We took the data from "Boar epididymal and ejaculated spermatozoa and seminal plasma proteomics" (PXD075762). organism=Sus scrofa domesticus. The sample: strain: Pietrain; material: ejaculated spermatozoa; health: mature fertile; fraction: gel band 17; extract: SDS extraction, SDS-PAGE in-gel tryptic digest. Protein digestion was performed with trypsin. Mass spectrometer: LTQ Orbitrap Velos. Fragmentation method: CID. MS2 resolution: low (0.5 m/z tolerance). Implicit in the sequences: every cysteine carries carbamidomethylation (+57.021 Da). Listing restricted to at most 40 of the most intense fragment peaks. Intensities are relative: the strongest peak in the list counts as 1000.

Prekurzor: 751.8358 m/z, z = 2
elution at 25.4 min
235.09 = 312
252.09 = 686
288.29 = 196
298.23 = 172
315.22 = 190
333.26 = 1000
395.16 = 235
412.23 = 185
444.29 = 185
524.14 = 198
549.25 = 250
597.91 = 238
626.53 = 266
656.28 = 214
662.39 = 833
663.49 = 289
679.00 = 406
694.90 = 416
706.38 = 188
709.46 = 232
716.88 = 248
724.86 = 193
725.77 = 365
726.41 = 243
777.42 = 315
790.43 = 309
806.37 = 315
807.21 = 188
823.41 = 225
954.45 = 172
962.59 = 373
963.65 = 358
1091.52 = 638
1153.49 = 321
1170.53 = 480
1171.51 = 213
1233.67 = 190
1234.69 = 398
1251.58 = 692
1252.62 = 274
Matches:
1. NHCEGKDLSEWK (secure)
Calculated mass: 1501.6620 Da
Error: -3.3 ppm
Explained intensity: 73%
Bond coverage: 9 of 11
Measured neutral mass: 1501.657 Da
Peak labels: 235.09 = b2-NH3 | 252.09 = b2 | 315.22 = y2-H2O | 333.26 = y2 | 395.16 = b3-NH3 | 412.23 = b3 | 444.29 = y3-H2O or y7-H2O(2+) | 524.14 = b4-NH3 | 549.25 = y4 | 626.53 = y10(2+) | 662.39 = y5 | 663.49 = y5 M+1 | 679.00 = b11(2+) | 694.90 = y11(2+) | 726.41 = b6 | 777.42 = y6 | 823.41 = b7-H2O | 954.45 = b8 | 962.59 = y8 | 1091.52 = y9 | 1153.49 = b10-NH3 | 1170.53 = b10 | 1171.51 = b10 M+1 | 1233.67 = y10-H2O | 1251.58 = y10 | 1252.62 = y10 M+1